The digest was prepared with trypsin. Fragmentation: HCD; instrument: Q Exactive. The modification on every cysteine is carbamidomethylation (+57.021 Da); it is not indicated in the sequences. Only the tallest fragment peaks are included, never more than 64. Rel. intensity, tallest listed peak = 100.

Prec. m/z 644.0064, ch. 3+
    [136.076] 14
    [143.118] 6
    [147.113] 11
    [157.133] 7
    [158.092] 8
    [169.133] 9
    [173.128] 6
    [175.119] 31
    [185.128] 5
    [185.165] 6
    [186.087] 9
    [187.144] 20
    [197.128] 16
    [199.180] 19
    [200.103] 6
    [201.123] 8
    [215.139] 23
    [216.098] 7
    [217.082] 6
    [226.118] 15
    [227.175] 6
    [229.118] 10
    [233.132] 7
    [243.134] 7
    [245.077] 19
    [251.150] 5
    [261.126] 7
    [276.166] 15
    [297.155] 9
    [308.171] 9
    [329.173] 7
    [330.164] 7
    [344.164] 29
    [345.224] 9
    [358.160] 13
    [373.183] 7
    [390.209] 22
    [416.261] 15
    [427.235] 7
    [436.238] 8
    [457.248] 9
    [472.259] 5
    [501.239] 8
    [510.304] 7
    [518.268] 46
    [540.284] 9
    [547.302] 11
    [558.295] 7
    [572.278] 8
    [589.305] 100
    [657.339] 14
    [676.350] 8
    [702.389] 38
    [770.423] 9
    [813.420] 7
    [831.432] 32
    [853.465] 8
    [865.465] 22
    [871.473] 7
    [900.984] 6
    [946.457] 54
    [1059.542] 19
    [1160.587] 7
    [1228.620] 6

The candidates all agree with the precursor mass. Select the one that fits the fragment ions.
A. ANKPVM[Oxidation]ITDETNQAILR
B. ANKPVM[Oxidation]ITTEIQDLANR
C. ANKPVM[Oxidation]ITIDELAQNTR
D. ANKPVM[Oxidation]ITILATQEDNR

Choice C (ANKPVM[Oxidation]ITIDELAQNTR).

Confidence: 0.99
Peak annotations: 157.133: int. LA-CO | 158.092: a2 | 169.133: int. PV-CO | 175.119: y1 | 185.128: int. LA | 186.087: b2 | 187.144: int. IT-CO | 197.128: int. PV | 200.103: int. AQ | 201.123: int. ID-CO | 215.139: int. IT | 216.098: int. NT | 217.082: int. DE-CO | 229.118: int. ID | 233.132: int. M[Oxidation]I-CO | 243.134: int. EL | 245.077: int. DE | 261.126: int. M[Oxidation]I | 276.166: y2 | 297.155: b3-NH3 | 329.173: b6 2+ | 330.164: int. TID | 344.164: int. PVM[Oxidation] | 358.160: int. IDE | 373.183: y3-NH3 | 390.209: y3 | 427.235: b8-H2O 2+ | 436.238: b8 2+ | 457.248: int. PVM[Oxidation]I | 472.259: int. KPVM[Oxidation] | 501.239: y4-NH3 | 510.304: b5 | 518.268: y4 | 558.295: int. PVM[Oxidation]IT | 572.278: y5-NH3 | 589.305: y5 | 657.339: b6 | 702.389: y6 | 770.423: b7 | 813.420: y7-H2O | 831.432: y7 | 853.465: b8-H2O | 871.473: b8 | 946.457: y8 | 1059.542: y9 | 1160.587: y10 | 1228.620: b11